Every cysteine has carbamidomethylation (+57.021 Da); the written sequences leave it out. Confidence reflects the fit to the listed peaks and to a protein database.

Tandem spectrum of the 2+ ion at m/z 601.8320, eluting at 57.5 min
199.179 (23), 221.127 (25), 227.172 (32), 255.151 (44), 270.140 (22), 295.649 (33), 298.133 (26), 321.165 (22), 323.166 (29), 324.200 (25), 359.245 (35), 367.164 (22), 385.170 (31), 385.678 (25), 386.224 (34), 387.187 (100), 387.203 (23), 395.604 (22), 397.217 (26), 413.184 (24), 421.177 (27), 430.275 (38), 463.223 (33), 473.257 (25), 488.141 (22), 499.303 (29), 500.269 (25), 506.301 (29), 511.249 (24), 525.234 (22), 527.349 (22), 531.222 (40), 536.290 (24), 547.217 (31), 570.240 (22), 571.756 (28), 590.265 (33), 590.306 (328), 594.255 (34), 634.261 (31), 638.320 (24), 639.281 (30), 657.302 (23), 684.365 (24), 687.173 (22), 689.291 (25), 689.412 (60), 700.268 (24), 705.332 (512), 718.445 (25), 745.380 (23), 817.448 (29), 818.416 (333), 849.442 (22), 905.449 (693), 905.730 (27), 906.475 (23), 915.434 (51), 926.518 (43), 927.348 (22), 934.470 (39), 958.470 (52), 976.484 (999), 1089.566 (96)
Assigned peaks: 199.18: a2, 227.17: b2, 387.19: internal ASLD, 430.28: y4, 590.31: y5, 705.33: y6, 818.42: y7, 905.45: y8, 958.47: y9-H2O, 976.48: y9, 1089.57: y10
ID: LLASLDCAALR
Match confidence: uncertain, 50%
Also possible: LIASLDCAALR - uncertain, 50%
The I/L forms fit the peaks equally well.
Precursor neutral mass: 1201.649 Da

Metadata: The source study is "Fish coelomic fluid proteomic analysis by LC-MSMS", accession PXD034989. Digestion: trypsin. Source instrument: timsTOF Pro.